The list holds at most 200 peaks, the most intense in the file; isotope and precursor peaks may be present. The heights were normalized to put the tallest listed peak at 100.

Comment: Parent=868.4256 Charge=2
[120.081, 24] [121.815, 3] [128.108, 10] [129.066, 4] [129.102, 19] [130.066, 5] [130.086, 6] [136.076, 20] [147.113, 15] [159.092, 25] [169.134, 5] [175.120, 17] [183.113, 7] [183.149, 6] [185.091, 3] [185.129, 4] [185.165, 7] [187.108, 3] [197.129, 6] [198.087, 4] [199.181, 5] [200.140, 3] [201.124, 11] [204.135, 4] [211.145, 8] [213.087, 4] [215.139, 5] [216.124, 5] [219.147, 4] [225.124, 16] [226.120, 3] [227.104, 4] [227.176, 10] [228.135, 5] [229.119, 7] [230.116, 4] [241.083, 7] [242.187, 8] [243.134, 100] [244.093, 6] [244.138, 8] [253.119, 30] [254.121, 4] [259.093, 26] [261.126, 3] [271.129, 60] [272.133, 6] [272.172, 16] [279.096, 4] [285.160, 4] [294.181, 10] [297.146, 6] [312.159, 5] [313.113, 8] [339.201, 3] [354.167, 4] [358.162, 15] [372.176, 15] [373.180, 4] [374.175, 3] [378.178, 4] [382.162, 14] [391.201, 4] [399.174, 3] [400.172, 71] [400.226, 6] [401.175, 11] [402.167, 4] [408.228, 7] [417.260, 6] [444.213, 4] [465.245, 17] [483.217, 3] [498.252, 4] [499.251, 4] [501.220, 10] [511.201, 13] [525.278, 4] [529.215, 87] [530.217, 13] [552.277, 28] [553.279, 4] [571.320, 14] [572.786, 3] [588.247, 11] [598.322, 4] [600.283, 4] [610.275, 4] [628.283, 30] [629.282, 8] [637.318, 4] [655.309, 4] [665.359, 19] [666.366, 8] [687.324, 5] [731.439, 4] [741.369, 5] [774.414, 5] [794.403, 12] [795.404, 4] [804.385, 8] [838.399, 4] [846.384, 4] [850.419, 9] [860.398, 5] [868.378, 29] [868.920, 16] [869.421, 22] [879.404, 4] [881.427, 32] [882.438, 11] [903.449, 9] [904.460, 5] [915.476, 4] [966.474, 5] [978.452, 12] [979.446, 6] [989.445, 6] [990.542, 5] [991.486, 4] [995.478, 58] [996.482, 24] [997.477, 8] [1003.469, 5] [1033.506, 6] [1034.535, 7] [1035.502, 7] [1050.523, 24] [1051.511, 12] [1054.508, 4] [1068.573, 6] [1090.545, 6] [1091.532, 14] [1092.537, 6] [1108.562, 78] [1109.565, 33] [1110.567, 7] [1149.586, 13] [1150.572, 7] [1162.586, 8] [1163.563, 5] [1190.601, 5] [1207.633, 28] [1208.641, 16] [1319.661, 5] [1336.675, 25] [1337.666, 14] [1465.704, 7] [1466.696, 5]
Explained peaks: 120.081 imm(F); 129.102 y1-H2O; 130.086 y1-NH3; 147.113 y1; 183.113 internal-LS-H2O; 200.140 internal-LN-CO; 201.124 internal-LS; 228.135 internal-LN; 229.119 internal-EV; 241.083 internal-EE-H2O; 243.134 a2; 244.138 a2 iso1; 253.119 b2-H2O; 254.121 b2-H2O iso1; 259.093 internal-EE; 271.129 b2; 272.133 b2 iso1; 294.181 y2; 358.162 internal-EEV; 372.176 a3; 373.180 a3 iso1; 382.162 b3-H2O; 391.201 y3-NH3; 400.172 b3; 401.175 b3 iso1; 408.228 y3; 465.245 y4; 501.220 a4; 511.201 b4-H2O; 529.215 b4; 530.217 b4 iso1; 552.277 y5; 553.279 y5 iso1; 600.283 a5; 610.275 b5-H2O; 628.283 b5; 629.282 b5 iso1; 665.359 y6; 666.366 y6 iso1; 741.369 b6; 794.403 y7; 795.404 y7 iso1; 881.427 y8; 882.438 y8 iso1; 978.452 y9-NH3; 995.478 y9; 996.482 y9 iso1; 997.477 y9 iso2; 1090.545 y10-H2O; 1091.532 y10-NH3; 1092.537 y10-NH3 iso1; 1108.562 y10; 1109.565 y10 iso1; 1110.567 y10 iso2; 1190.601 y11-NH3; 1207.633 y11; 1208.641 y11 iso1; 1319.661 y12-NH3; 1336.675 y12; 1465.704 y13; 1466.696 y13 iso1
Sequences that fit:
1. [Acetyl]-DLEEVLNSELSGNFK 0.55

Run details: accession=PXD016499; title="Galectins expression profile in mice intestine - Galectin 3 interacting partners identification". The sample was sourced from Mus musculus. Sample conditions: strain: C57BL/6; material: jejunum enterocytes. Enzyme used for proteolysis: trypsin. The data were collected using HCD fragmentation.